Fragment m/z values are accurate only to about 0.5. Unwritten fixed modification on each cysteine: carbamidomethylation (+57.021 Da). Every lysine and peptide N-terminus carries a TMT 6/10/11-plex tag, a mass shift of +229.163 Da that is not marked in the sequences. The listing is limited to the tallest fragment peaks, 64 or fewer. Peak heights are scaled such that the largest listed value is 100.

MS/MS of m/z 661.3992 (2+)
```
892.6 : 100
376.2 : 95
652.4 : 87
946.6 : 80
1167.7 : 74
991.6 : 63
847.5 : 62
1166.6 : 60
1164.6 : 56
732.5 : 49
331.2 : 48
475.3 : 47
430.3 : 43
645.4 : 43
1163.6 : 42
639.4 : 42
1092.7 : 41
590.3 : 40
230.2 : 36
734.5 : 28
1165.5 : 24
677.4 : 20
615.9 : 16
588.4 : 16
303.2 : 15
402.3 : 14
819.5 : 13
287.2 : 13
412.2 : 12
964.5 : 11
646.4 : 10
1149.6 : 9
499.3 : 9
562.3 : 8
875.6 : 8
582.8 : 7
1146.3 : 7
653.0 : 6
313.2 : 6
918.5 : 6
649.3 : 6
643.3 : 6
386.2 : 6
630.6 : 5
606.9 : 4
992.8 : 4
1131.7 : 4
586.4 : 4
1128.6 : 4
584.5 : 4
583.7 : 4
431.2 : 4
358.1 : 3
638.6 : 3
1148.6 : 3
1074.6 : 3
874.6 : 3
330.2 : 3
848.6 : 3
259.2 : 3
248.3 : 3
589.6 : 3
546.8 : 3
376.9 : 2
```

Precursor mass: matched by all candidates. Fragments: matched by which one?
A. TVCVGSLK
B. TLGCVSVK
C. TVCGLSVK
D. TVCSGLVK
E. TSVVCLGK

Chosen: D (TVCSGLVK).

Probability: 99%
Fragment assignments: 303.2 is a1; 331.2 is b1; 376.2 is y1; 402.3 is a2; 412.2 is b2-H2O; 430.3 is b2; 431.2 is b2 iso1; 475.3 is y2; 562.3 is a3; 588.4 is y3; 589.6 is y3 iso1; 590.3 is b3; 645.4 is y4; 646.4 is y4 iso1; 649.3 is a4; 652.4 is precursor-H2O²⁺; 677.4 is b4; 732.5 is y5; 734.5 is b5; 819.5 is a6; 847.5 is b6; 848.6 is b6 iso1; 874.6 is y6-H2O; 875.6 is y6-NH3; 892.6 is y6; 918.5 is a7; 946.6 is b7; 991.6 is y7